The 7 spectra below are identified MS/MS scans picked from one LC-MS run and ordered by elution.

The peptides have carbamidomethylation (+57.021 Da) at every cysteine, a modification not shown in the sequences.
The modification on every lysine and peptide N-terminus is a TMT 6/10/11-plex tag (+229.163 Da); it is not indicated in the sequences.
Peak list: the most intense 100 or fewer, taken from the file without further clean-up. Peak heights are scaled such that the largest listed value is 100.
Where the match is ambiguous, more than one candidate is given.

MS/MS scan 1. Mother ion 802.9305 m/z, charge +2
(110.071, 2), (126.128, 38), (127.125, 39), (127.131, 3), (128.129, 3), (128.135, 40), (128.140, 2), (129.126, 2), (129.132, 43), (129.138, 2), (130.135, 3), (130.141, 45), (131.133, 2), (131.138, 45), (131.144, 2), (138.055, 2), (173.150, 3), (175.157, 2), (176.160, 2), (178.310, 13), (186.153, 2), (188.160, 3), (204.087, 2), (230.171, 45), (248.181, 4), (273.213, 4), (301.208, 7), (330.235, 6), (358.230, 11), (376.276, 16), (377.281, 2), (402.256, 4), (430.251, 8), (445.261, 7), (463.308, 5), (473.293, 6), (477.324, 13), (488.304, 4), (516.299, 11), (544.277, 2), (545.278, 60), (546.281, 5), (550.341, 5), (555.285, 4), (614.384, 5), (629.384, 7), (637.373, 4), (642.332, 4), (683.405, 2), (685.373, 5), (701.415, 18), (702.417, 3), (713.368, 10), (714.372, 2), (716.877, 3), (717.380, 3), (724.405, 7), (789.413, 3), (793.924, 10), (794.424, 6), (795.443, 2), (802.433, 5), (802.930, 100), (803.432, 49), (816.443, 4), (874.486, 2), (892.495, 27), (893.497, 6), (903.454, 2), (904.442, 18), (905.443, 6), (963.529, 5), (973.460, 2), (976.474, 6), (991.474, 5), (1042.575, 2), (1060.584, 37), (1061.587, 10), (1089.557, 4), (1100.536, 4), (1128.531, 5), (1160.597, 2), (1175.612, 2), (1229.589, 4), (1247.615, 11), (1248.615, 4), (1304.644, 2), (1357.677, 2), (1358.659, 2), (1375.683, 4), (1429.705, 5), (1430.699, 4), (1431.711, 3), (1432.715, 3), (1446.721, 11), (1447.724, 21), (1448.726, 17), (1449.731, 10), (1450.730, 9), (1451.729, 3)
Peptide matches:
1) QSALCDSHTK: 0.99
Molecular formula: C61[13C]8H115N17[15N]2O22S; Order taken from the database: none
Explained peaks: 376.276 -> y(1), 477.324 -> y(2), 614.384 -> y(3), 701.415 -> y(4), 816.443 -> y(5), 976.474 -> y(6), 1089.557 -> y(7), 545.278 -> y(7)++, 1160.597 -> y(8), 358.230 -> b(1), 445.261 -> b(2), 516.299 -> b(3), 629.384 -> b(4), 789.413 -> b(5), 904.442 -> b(6), 991.474 -> b(7), 1128.531 -> b(8), 1229.589 -> b(9), 683.405 -> y(4)-H2O, 973.460 -> b(7)-H2O, 330.235 -> a(1), 488.304 -> a(3), 1100.536 -> a(8), 793.924 -> precursor-H2O++, 802.930 -> precursor++, 110.071 -> imm. H, 230.171 -> intact tag, 126.128 -> tag reporter, 127.125 -> tag reporter, 127.131 -> tag reporter, 128.129 -> tag reporter, 128.135 -> tag reporter, 128.140 -> tag reporter, 129.126 -> tag reporter, 129.132 -> tag reporter, 129.138 -> tag reporter, 130.135 -> tag reporter, 130.141 -> tag reporter, 131.133 -> tag reporter, 131.138 -> tag reporter, 131.144 -> tag reporter, 377.281 -> y(1) iso1, 702.417 -> y(4) iso1, 794.424 -> precursor-H2O++ iso1, 803.432 -> precursor++ iso1, 905.443 -> b(6) iso1

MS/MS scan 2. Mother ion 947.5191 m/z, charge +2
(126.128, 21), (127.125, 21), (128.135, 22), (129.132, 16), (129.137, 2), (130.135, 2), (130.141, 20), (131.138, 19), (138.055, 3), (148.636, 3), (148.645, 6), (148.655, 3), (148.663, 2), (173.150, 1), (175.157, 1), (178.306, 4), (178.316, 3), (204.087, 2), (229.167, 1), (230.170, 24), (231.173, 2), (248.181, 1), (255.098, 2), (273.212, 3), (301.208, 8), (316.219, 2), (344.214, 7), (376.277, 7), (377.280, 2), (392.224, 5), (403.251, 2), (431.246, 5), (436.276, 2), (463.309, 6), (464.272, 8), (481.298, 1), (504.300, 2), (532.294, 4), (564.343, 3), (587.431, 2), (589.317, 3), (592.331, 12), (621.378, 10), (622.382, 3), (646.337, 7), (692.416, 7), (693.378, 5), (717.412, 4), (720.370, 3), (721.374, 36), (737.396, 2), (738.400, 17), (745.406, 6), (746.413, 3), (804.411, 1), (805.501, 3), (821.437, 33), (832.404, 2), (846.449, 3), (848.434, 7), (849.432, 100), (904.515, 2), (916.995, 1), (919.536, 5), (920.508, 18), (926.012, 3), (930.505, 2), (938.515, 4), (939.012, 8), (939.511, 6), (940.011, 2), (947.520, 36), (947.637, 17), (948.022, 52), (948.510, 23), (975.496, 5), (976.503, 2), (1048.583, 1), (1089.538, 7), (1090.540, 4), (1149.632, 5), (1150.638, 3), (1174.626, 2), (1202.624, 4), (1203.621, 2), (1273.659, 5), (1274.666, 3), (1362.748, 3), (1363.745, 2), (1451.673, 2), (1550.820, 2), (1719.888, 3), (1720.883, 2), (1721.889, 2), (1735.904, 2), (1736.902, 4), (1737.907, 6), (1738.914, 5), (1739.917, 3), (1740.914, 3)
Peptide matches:
1) NSTGGVTENLAGTSK: 0.99
Molecular formula: C73[13C]8H138N20[15N]2O29; Order taken from the database: G12-T13
Explained peaks: 376.277 -> y(1), 463.309 -> y(2), 621.378 -> y(4), 692.416 -> y(5), 805.501 -> y(6), 919.536 -> y(7), 1048.583 -> y(8), 1149.632 -> y(9), 1362.748 -> y(12), 1550.820 -> y(14), 344.214 -> b(1), 431.246 -> b(2), 532.294 -> b(3), 589.317 -> b(4), 646.337 -> b(5), 745.406 -> b(6), 846.449 -> b(7), 975.496 -> b(8), 1089.538 -> b(9), 1202.624 -> b(10), 1273.659 -> b(11), 316.219 -> a(1), 403.251 -> a(2), 504.300 -> a(3), 717.412 -> a(6), 1174.626 -> a(10), 938.515 -> precursor-H2O++, 939.012 -> precursor-NH3++, 947.520 -> precursor++, 230.170 -> intact tag, 126.128 -> tag reporter, 127.125 -> tag reporter, 128.135 -> tag reporter, 129.132 -> tag reporter, 129.137 -> tag reporter, 130.135 -> tag reporter, 130.141 -> tag reporter, 131.138 -> tag reporter, 231.173 -> intact tag iso1, 377.280 -> y(1) iso1, 622.382 -> y(4) iso1, 746.413 -> b(6) iso1, 939.511 -> precursor-NH3++ iso1, 940.011 -> precursor-NH3++ iso2, 948.022 -> precursor++ iso1, 976.503 -> b(8) iso1, 1090.540 -> b(9) iso1, 1150.638 -> y(9) iso1, 1203.621 -> b(10) iso1, 1274.666 -> b(11) iso1, 1363.745 -> y(12) iso1

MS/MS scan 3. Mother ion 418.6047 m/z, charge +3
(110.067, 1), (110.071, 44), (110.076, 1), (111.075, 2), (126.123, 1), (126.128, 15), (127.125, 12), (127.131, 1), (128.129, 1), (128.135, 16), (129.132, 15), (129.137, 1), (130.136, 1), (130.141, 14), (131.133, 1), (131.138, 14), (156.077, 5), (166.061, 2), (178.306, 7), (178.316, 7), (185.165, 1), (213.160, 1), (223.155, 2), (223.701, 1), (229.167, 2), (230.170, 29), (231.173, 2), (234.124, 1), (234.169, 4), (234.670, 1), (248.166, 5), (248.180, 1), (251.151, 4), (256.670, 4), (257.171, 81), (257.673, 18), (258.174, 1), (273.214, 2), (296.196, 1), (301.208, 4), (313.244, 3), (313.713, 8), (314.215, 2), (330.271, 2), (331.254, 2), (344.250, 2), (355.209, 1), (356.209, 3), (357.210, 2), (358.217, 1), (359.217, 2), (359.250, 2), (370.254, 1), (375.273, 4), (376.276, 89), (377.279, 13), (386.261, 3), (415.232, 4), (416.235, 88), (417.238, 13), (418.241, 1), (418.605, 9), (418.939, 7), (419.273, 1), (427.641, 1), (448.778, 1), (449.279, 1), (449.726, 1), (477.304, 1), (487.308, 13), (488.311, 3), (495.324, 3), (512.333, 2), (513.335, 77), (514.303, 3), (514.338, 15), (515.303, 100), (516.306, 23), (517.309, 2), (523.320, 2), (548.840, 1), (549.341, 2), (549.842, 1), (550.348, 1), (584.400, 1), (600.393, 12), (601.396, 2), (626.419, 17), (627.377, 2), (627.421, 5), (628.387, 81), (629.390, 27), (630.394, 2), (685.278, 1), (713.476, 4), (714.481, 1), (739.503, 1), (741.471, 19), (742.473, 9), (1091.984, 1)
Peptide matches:
1) ADVLLHK: 0.99
Molecular formula: C52[13C]8H102N12[15N]2O14; Order taken from the database: none
Explained peaks: 376.276 -> y(1), 513.335 -> y(2), 257.171 -> y(2)++, 626.419 -> y(3), 313.713 -> y(3)++, 739.503 -> y(4), 370.254 -> y(4)++, 477.304 -> y(6)++, 301.208 -> b(1), 416.235 -> b(2), 515.303 -> b(3), 628.387 -> b(4), 741.471 -> b(5), 359.250 -> y(1)-NH3, 495.324 -> y(2)-H2O, 273.214 -> a(1), 487.308 -> a(3), 600.393 -> a(4), 713.476 -> a(5), 418.605 -> precursor+++, 185.165 -> int(VL-CO), 213.160 -> int(VL), 223.155 -> int(LH-CO), 251.151 -> int(LH), 110.071 -> imm. H, 230.170 -> intact tag, 126.123 -> tag reporter, 126.128 -> tag reporter, 127.125 -> tag reporter, 127.131 -> tag reporter, 128.129 -> tag reporter, 128.135 -> tag reporter, 129.132 -> tag reporter, 129.137 -> tag reporter, 130.136 -> tag reporter, 130.141 -> tag reporter, 131.133 -> tag reporter, 131.138 -> tag reporter, 111.075 -> imm. H iso1, 231.173 -> intact tag iso1, 257.673 -> y(2)++ iso1, 258.174 -> y(2)++ iso2, 314.215 -> y(3)++ iso1, 377.279 -> y(1) iso1, 417.238 -> b(2) iso1, 418.241 -> b(2) iso2, 418.939 -> precursor+++ iso1, 419.273 -> precursor+++ iso2, 488.311 -> a(3) iso1, 514.338 -> y(2) iso1, 516.306 -> b(3) iso1, 517.309 -> b(3) iso2, 601.396 -> a(4) iso1, 627.421 -> y(3) iso1, 629.390 -> b(4) iso1, 630.394 -> b(4) iso2, 714.481 -> a(5) iso1, 742.473 -> b(5) iso1

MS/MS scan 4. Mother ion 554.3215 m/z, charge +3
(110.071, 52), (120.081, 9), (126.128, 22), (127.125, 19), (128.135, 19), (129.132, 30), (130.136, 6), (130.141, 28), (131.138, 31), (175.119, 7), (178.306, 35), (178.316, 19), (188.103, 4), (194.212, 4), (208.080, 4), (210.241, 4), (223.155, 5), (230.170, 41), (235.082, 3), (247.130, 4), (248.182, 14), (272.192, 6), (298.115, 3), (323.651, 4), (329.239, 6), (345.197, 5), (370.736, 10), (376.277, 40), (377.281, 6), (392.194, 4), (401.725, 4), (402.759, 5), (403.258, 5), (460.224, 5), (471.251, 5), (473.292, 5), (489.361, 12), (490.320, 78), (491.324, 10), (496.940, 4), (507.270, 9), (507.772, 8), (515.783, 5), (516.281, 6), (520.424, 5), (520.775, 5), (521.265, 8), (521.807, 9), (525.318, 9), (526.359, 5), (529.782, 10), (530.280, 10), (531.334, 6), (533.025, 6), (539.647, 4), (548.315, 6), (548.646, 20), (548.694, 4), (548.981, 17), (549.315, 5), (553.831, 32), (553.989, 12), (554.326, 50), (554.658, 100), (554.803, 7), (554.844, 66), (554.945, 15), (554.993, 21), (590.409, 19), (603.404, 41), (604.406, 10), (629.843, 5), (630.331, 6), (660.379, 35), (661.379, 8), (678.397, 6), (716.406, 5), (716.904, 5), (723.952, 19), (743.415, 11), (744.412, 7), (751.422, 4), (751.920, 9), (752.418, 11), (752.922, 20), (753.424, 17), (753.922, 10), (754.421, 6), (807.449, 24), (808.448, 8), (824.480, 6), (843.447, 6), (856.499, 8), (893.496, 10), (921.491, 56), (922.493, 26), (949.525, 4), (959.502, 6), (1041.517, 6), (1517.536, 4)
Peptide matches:
1) VTTEFNHINK: 0.99
Molecular formula: C69[13C]8H123N17[15N]2O21; Order taken from the database: none
Explained peaks: 376.277 -> y(1), 490.320 -> y(2), 603.404 -> y(3), 370.736 -> y(4)++, 329.239 -> b(1), 531.334 -> b(3), 660.379 -> b(4), 807.449 -> b(5), 921.491 -> b(6), 529.782 -> b(7)++, 473.292 -> y(2)-NH3, 1041.517 -> b(7)-NH3, 520.775 -> b(7)-H2O++, 521.265 -> b(7)-NH3++, 893.496 -> a(6), 548.315 -> precursor-H2O+++, 548.646 -> precursor-NH3+++, 110.071 -> imm. H, 120.081 -> imm. F, 230.170 -> intact tag, 126.128 -> tag reporter, 127.125 -> tag reporter, 128.135 -> tag reporter, 129.132 -> tag reporter, 130.136 -> tag reporter, 130.141 -> tag reporter, 131.138 -> tag reporter, 377.281 -> y(1) iso1, 491.324 -> y(2) iso1, 530.280 -> b(7)++ iso1, 548.981 -> precursor-NH3+++ iso1, 549.315 -> precursor-NH3+++ iso2, 604.406 -> y(3) iso1, 661.379 -> b(4) iso1, 808.448 -> b(5) iso1, 922.493 -> b(6) iso1

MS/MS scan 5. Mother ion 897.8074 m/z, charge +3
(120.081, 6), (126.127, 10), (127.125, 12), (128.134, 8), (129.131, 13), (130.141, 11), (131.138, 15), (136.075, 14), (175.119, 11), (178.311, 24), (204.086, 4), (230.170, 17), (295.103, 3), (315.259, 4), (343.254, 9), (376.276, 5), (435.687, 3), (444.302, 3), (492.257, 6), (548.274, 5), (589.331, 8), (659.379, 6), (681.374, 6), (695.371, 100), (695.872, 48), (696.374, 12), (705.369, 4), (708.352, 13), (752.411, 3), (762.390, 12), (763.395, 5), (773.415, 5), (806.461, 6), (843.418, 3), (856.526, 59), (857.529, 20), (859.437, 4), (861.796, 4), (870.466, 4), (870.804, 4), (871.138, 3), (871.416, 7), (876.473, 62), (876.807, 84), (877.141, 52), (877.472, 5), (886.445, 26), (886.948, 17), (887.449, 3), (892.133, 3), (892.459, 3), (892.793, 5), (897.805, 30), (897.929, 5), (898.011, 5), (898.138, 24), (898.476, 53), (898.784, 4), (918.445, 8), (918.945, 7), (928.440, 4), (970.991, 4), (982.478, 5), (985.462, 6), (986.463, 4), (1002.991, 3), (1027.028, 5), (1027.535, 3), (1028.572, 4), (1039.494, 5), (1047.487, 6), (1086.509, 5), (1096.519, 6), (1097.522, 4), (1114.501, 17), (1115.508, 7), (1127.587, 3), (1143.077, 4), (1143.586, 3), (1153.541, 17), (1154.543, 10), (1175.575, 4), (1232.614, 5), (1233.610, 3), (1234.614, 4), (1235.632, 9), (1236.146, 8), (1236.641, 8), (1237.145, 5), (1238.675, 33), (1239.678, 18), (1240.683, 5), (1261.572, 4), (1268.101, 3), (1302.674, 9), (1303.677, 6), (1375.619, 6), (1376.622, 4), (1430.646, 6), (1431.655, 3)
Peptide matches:
1) ITSFQGTGRPDPSM[+15.9949]DPALVTSLR: 0.99
Molecular formula: C113[13C]4H192N31[15N]O38S; Order taken from the database: S3-Q5, G6-R9, P10-D11, P12-D15, P16-L22
Explained peaks: 175.119 -> y(1), 856.526 -> y(8), 1302.674 -> y(12), 343.254 -> b(1), 444.302 -> b(2), 806.461 -> b(5), 589.331 -> b(9)++, 695.371 -> b(11)++, 918.445 -> b(15)++, 1238.675 -> y(12)-CH4SO, 315.259 -> a(1), 876.473 -> precursor-CH4SO+++, 892.133 -> precursor-NH3+++, 897.805 -> precursor+++, 120.081 -> imm. F, 230.170 -> intact tag, 126.127 -> tag reporter, 127.125 -> tag reporter, 128.134 -> tag reporter, 129.131 -> tag reporter, 130.141 -> tag reporter, 131.138 -> tag reporter, 695.872 -> b(11)++ iso1, 696.374 -> b(11)++ iso2, 857.529 -> y(8) iso1, 876.807 -> precursor-CH4SO+++ iso1, 877.141 -> precursor-CH4SO+++ iso2, 877.472 -> precursor-CH4SO+++ iso3, 898.138 -> precursor+++ iso1, 898.476 -> precursor+++ iso2, 918.945 -> b(15)++ iso1, 1239.678 -> y(12)-CH4SO iso1, 1240.683 -> y(12)-CH4SO iso2, 1303.677 -> y(12) iso1

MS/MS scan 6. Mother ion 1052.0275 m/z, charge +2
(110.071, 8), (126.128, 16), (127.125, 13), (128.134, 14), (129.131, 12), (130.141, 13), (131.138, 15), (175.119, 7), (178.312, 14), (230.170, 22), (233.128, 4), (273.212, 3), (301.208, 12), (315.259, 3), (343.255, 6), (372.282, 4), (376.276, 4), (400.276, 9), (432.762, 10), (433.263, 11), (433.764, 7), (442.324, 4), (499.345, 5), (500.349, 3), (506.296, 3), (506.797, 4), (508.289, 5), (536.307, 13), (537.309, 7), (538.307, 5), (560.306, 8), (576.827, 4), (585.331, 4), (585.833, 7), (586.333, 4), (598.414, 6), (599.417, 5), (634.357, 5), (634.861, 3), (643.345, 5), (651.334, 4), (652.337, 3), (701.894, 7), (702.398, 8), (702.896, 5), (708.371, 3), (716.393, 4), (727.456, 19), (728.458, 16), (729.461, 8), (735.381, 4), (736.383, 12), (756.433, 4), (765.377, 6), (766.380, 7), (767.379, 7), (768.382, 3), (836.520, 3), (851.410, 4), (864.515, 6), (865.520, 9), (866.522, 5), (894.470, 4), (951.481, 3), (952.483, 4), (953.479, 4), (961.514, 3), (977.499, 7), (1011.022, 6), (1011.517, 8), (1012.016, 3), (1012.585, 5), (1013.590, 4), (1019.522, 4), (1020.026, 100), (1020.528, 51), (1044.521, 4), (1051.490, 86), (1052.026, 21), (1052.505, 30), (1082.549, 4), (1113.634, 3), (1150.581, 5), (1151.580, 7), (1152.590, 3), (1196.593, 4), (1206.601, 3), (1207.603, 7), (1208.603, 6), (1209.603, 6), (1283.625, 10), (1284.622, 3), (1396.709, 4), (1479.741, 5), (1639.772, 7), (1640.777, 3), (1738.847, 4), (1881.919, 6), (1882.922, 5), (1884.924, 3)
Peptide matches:
1) AVCM[+15.9949]ISNSTSVAEVFSR: 0.99
Molecular formula: C85[13C]4H148N23[15N]O30S2; Order taken from the database: S8-T9, S10-V11, A12-E13, V14-S16
Explained peaks: 175.119 -> y(1), 508.289 -> y(4), 708.371 -> y(6), 894.470 -> y(8), 1082.549 -> y(10), 1196.593 -> y(11), 1283.625 -> y(12), 1396.709 -> y(13), 301.208 -> b(1), 400.276 -> b(2), 560.306 -> b(3), 977.499 -> y(9)-H2O, 1479.741 -> y(14)-CH4SO, 1639.772 -> y(15)-CH4SO, 1738.847 -> y(16)-CH4SO, 643.345 -> b(4)-CH4SO, 756.433 -> b(5)-CH4SO, 273.212 -> a(1), 372.282 -> a(2), 1020.026 -> precursor-CH4SO++, 1052.026 -> precursor++, 230.170 -> intact tag, 126.128 -> tag reporter, 127.125 -> tag reporter, 128.134 -> tag reporter, 129.131 -> tag reporter, 130.141 -> tag reporter, 131.138 -> tag reporter, 1020.528 -> precursor-CH4SO++ iso1, 1284.622 -> y(12) iso1, 1640.777 -> y(15)-CH4SO iso1

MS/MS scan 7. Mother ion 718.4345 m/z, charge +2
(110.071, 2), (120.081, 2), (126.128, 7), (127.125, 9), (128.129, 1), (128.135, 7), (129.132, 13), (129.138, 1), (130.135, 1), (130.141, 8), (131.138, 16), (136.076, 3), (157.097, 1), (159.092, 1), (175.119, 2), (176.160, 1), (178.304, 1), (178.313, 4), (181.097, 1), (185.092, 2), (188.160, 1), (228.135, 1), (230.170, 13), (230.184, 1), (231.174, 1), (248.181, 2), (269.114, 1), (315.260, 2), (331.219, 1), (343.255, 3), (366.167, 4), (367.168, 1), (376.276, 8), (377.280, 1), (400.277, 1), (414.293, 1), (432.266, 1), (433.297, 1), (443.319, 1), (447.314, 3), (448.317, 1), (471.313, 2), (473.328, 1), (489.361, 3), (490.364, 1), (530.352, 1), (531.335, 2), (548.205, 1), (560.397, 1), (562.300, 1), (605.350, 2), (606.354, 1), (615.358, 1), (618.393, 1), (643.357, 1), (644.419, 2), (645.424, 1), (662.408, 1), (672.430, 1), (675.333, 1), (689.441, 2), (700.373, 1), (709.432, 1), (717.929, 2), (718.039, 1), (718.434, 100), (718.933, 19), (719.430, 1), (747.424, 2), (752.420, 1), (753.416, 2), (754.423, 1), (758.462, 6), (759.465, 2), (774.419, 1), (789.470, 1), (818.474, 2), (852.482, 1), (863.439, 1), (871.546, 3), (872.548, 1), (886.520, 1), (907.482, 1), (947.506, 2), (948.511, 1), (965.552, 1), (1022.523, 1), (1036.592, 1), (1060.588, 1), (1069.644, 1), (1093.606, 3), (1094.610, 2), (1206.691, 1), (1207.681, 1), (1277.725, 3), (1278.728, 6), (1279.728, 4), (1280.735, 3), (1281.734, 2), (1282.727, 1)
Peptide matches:
1) IGAFEAELK: 0.99
Molecular formula: C61[13C]8H112N12[15N]2O18; Order taken from the database: F4-E5, A6-E7
Explained peaks: 376.276 -> y(1), 489.361 -> y(2), 689.441 -> y(4), 965.552 -> y(6), 1036.592 -> y(7), 1093.606 -> y(8), 343.255 -> b(1), 400.277 -> b(2), 471.313 -> b(3), 747.424 -> b(5), 947.506 -> b(7), 1060.588 -> b(8), 315.260 -> a(1), 443.319 -> a(3), 719.430 -> a(5), 709.432 -> precursor-H2O++, 718.434 -> precursor++, 120.081 -> imm. F, 230.170 -> intact tag, 126.128 -> tag reporter, 127.125 -> tag reporter, 128.129 -> tag reporter, 128.135 -> tag reporter, 129.132 -> tag reporter, 129.138 -> tag reporter, 130.135 -> tag reporter, 130.141 -> tag reporter, 131.138 -> tag reporter, 231.174 -> intact tag iso1, 377.280 -> y(1) iso1, 490.364 -> y(2) iso1, 718.933 -> precursor++ iso1, 948.511 -> b(7) iso1, 1094.610 -> y(8) iso1

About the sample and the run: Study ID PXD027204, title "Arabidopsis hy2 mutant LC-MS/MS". The sample under study is from Arabidopsis thaliana. Conditions of this sample: strain: Col-4; material: seedlings; genotype: wild type; medium: half-strength Murashige and Skoog, 1% sucrose, agar; fraction: 5. The peptides come from proteins digested with trypsin. Spectra from Orbitrap Fusion Lumos, fragmentation method HCD.